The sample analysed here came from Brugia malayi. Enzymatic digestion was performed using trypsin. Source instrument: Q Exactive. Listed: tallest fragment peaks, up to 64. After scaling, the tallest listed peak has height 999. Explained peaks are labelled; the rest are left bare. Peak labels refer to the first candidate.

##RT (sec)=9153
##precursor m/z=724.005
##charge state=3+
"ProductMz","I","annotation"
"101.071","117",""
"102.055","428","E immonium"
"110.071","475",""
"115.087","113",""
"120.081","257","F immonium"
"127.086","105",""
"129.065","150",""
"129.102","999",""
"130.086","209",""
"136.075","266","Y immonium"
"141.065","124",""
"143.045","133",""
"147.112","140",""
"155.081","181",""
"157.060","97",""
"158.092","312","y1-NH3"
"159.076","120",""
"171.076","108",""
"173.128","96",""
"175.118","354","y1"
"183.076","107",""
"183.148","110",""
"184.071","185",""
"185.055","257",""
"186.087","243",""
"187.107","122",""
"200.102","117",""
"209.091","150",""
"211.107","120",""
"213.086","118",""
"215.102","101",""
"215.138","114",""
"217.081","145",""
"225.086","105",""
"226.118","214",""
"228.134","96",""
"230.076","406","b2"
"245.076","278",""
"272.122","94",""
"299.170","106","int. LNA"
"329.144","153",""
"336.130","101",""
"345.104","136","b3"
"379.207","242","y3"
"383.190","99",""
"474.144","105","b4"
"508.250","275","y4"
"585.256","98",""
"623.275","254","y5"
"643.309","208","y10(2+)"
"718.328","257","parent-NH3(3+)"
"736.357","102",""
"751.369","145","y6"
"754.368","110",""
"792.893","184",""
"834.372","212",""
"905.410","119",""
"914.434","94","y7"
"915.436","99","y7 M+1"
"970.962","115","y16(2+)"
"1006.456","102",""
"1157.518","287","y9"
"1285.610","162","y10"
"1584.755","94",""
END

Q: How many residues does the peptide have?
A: Residues: 18.

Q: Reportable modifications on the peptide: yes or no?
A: Negative.

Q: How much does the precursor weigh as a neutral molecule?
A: 2168.993 Da = 3 × (m/z − 1.00728).

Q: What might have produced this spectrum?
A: NDDELNAIKNEYKDEFGR (99%)

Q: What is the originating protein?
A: Annexin (Bm10656, A0A1I9GD77), residues 148 to 165; the same sequence is also encoded elsewhere (other genes: 1).

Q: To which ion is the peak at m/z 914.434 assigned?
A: The ion at m/z 914.434 is y7, corresponding to the last 7 residues (YKDEFGR), charge 1+.